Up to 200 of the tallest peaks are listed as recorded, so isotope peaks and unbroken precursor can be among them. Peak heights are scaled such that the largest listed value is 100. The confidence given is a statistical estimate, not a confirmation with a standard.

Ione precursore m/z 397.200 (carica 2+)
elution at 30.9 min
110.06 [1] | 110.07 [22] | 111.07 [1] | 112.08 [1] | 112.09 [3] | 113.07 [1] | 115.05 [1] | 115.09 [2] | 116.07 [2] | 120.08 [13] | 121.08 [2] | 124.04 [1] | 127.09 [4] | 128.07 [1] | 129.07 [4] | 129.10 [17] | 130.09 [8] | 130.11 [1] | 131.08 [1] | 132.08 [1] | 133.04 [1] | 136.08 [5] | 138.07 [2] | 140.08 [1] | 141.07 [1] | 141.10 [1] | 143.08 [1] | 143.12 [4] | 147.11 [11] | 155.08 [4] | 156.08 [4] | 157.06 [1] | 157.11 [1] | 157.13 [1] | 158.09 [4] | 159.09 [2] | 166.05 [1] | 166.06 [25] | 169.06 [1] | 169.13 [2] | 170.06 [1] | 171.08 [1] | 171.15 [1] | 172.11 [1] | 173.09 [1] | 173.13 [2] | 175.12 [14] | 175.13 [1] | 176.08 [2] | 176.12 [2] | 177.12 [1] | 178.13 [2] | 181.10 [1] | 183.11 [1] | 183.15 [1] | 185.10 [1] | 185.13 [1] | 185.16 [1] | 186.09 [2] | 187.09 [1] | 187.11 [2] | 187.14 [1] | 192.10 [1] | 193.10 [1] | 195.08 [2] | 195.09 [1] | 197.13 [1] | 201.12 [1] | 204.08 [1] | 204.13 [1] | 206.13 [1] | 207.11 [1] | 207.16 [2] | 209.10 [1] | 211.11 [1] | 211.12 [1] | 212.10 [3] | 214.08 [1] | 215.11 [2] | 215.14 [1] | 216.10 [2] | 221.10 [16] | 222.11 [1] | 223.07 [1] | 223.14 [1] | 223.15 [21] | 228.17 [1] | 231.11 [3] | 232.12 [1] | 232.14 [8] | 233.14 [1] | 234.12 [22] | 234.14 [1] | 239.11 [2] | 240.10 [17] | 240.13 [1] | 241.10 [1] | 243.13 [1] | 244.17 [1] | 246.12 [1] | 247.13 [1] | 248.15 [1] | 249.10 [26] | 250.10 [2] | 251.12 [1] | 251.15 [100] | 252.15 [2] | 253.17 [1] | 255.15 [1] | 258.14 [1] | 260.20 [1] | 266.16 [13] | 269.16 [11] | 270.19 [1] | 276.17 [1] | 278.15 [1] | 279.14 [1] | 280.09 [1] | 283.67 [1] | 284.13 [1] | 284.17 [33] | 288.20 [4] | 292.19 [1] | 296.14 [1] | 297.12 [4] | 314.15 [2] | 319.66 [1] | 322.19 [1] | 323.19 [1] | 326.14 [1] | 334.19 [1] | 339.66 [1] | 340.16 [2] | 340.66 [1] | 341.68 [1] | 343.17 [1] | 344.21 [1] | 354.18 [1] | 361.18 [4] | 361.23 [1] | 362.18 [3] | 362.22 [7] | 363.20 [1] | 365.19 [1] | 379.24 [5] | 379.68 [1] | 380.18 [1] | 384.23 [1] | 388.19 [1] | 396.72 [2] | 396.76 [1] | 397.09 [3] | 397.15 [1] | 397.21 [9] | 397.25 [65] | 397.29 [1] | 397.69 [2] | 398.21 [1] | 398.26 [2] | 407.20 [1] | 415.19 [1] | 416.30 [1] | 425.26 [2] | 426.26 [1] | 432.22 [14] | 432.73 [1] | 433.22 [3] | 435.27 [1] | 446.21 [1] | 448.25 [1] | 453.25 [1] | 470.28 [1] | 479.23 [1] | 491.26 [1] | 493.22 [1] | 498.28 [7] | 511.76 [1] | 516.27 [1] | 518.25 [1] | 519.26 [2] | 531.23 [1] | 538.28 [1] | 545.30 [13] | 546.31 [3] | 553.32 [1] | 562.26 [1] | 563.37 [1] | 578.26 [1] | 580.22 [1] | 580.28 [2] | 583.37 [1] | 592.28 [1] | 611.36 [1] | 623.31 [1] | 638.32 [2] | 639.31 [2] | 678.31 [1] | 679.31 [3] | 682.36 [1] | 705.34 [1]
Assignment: [-17.0265]-QHLAEGR 70% / anything else 30%
Neutral mass: 792.385 Da
Peak identities: 175.12 [y1], 232.14 [y2], 361.18 [y3], 432.22 [y4], 545.30 [y5], 682.36 [y6], 341.68 [y6²⁺], 249.10 [b2], 362.18 [b3], 562.26 [b5], 157.11 [y1-H2O], 158.09 [y1-NH3], 215.11 [y2-NH3], 343.17 [y3-H2O], 415.19 [y4-NH3], 221.10 [a2], 334.19 [a3], 388.19 [prec-H2O²⁺], 322.19 [internal-HLA], 110.07 [imm(H)], 112.09 [imm(R-NH3)], 111.07 [imm(H) isotope], 176.12 [y1 isotope], 177.12 [y1 2nd isotope], 222.11 [a2 isotope], 233.14 [y2 isotope], 250.10 [b2 isotope], 433.22 [y4 isotope], 546.31 [y5 isotope]

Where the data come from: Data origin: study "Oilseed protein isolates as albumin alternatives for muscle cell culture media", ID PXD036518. Experimental condition: organism: Brassica napus; material: rapeseed protein isolate; extract: alkaline extraction, acid precipitation, soluble at pH 7.2, ultrafiltration 3 kDa. Digest: trypsin. Fragment spectra were generated by HCD and measured on Orbitrap Exploris 480.